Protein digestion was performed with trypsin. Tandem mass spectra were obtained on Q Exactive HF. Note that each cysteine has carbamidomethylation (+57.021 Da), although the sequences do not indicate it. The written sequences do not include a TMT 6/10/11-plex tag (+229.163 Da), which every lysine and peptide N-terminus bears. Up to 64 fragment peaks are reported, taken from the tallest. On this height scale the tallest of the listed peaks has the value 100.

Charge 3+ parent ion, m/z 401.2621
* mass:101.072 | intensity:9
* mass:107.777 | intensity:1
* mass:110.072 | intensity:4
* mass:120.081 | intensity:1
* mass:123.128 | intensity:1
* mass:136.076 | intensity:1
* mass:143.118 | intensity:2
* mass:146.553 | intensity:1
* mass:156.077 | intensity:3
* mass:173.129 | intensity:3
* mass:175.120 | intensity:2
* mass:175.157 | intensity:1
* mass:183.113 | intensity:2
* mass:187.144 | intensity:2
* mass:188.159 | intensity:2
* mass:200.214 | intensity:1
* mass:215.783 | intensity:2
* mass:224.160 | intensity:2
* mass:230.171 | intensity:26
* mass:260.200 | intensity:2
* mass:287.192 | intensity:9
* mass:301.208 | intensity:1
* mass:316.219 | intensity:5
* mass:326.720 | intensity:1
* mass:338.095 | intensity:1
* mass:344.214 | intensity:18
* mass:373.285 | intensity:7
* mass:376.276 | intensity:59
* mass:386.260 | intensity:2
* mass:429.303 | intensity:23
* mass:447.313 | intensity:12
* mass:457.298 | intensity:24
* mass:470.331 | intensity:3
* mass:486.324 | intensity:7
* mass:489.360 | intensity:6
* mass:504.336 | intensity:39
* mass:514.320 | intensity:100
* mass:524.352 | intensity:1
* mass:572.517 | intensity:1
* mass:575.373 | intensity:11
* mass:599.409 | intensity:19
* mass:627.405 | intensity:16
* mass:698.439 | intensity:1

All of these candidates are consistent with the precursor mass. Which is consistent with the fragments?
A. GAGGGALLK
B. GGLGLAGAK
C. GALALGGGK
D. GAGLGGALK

Select B (GGLGLAGAK). Series b and y, matched ions: 3 for A, 11 for B, 2 for C and 3 for D.

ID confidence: secure, 99%
Peaks accounted for:
* 376.276 = y1+
* 447.313 = y2+
* 224.160 = y2++
* 504.336 = y3+
* 575.373 = y4+
* 287.192 = b1+
* 344.214 = b2+
* 457.298 = b3+
* 514.320 = b4+
* 627.405 = b5+
* 698.439 = b6+
* 486.324 = y3-H2O+
* 316.219 = a2+
* 429.303 = a3+
* 599.409 = a5+
* 230.171 = intact tag